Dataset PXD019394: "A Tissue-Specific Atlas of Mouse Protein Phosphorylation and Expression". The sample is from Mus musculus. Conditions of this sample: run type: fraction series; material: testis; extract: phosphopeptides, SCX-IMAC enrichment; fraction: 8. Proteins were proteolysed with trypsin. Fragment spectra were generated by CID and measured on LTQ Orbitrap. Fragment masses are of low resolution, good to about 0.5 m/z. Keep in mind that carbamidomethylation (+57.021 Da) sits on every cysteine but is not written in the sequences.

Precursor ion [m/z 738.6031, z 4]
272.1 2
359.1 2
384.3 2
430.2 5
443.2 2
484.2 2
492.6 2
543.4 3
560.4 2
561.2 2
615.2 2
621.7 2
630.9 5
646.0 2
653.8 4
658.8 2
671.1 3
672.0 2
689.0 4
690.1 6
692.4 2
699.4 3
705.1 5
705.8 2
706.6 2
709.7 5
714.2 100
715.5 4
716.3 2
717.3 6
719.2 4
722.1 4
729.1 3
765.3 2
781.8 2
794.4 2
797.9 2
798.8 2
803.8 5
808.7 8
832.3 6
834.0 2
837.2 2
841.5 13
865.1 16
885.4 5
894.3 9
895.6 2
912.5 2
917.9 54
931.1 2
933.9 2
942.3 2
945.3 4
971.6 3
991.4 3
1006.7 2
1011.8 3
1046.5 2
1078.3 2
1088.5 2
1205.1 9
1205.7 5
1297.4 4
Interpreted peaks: y3 = 359.1 | y4 = 430.2 | y5 = 543.4 | y24 3+ = 894.3 | y25 3+ = 917.9 | b7 = 699.4 | b22 2+ = 1205.1 | b23 3+ = 841.5 | parent-H3PO4 4+ = 714.2
Best hit: SLAGKLEPVS(ph)PPS(ph)PPHADPELELAPSR (confidence 95%)
Modifications: phosphorylation on S10 and phosphorylation on S13
Chemical formula: C124H201N33O46P2
Calculated monoisotopic mass: 2950.3879 Da
Error: -1.5 ppm
Share of listed intensity explained: 53%
Bond coverage: 6 of 26
Source protein: Nuclear receptor corepressor 2 (Ncor2, Q9WU42)
Organism: Mus musculus
Measured neutral mass: 2950.383 Da
Stretches of unproven order: S1-L2, G4-E7, P8-E22, P25-R27